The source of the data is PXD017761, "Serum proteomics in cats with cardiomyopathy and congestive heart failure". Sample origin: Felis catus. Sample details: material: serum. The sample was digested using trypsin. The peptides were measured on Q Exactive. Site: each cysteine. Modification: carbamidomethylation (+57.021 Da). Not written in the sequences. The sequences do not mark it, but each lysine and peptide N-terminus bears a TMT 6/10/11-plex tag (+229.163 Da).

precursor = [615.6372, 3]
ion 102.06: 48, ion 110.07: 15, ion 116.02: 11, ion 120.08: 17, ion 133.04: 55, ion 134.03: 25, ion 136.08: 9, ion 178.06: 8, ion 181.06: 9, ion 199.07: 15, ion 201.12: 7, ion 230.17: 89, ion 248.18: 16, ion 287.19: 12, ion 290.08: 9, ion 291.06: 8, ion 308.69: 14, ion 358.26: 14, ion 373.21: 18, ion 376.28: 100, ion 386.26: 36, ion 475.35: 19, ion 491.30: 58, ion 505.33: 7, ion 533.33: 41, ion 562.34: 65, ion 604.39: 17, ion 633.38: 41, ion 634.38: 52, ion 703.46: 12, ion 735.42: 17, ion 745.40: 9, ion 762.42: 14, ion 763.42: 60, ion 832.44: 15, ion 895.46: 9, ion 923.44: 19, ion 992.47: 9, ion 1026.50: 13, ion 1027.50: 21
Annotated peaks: 376.28 is y1 +K; 491.30 is y2 +D; 562.34 is y3 +A; 633.38 is y4 +A; 762.42 is y5 +E; 287.19 is b1 +G; 386.26 is b2 +V; 533.33 is b3 +F; 634.38 is b4 +T; 763.42 is b5 +E; 923.44 is b6 +C; 745.40 is b5-H2O; 358.26 is a2; 505.33 is a3; 735.42 is a5; 895.46 is a6; 290.08 is int EC; 102.06 is immonium E; 120.08 is immonium F; 133.04 is immonium C(cam); 230.17 is whole tag
Candidates, best first:
1. GVFTECCEAADK | firm
PTMs: only the fixed ones | Theoretical neutral mass: 1843.8850 Da | Precursor error: +2.6 ppm | Share of listed intensity explained: 75% | Cleavages seen: 11 of 11 | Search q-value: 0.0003 | Protein: Albumin (ALB, P49064) | Position in protein: 187-198 | Precursor neutral mass: 1843.890 Da